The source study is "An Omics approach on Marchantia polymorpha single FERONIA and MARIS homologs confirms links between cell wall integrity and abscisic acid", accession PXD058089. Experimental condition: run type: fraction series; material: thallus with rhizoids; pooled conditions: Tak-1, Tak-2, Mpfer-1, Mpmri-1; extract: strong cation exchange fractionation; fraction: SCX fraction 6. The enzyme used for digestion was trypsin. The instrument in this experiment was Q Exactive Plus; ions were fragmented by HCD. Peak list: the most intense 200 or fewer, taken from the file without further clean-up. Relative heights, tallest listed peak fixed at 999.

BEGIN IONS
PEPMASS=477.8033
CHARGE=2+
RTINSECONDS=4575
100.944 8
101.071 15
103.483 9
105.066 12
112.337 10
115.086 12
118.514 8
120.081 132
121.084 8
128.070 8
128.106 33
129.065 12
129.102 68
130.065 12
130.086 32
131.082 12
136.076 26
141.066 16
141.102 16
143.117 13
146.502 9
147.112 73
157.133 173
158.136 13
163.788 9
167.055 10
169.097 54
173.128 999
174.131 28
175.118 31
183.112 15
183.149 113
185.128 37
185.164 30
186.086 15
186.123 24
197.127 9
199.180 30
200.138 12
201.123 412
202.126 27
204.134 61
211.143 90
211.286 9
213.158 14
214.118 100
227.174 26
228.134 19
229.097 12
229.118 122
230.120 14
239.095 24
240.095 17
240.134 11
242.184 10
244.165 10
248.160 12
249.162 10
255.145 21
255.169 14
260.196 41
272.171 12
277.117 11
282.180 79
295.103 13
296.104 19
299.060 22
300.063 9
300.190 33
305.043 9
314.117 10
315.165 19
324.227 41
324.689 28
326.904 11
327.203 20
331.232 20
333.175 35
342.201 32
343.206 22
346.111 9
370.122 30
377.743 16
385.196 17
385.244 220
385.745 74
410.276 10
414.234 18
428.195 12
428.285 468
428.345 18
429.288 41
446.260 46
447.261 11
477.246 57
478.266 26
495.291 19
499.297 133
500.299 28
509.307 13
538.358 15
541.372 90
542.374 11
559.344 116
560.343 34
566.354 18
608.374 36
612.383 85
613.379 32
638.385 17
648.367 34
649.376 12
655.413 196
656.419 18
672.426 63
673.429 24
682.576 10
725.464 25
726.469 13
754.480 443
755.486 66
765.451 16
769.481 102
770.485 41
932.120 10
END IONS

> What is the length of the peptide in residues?
Length: 9 residues.

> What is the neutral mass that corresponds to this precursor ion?
It comes to 953.592 Da, via (m/z − 1.00728) × 2.

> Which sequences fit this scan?
SIVNIPALK - confident

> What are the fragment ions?
129.102 y1-H2O+, 130.086 y1-NH3+, 141.102 internal PA-CO, 147.112 y1+, 157.133 internal AL-CO, 158.136 internal AL-CO iso1, 169.097 internal PA, 173.128 a2+, 174.131 a2+ iso1, 183.112 b2-H2O+, 183.149 internal IP-CO, 185.128 internal AL, 185.164 internal IV-CO, 186.123 internal VN-CO, 200.138 internal NI-CO, 201.123 b2+, 202.126 b2+ iso1, 211.143 internal IP, 213.158 internal IV, 214.118 internal VN, 228.134 internal NI, 242.184 y2-H2O+, 260.196 y2+, 282.180 b3-H2O+, 300.190 b3+, 327.203 internal IVN, 331.232 y3+, 377.743 y7++, 410.276 y4-H2O+, 414.234 b4+, 428.285 y4+, 429.288 y4+ iso1, 509.307 b5-H2O+, 541.372 y5+, 542.374 y5+ iso1, 638.385 y6-NH3+, 655.413 y6+, 656.419 y6+ iso1, 754.480 y7+, 755.486 y7+ iso1

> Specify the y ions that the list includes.
y1, y2, y3, y4, y5, y6 and y7.

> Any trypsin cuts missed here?
It has none.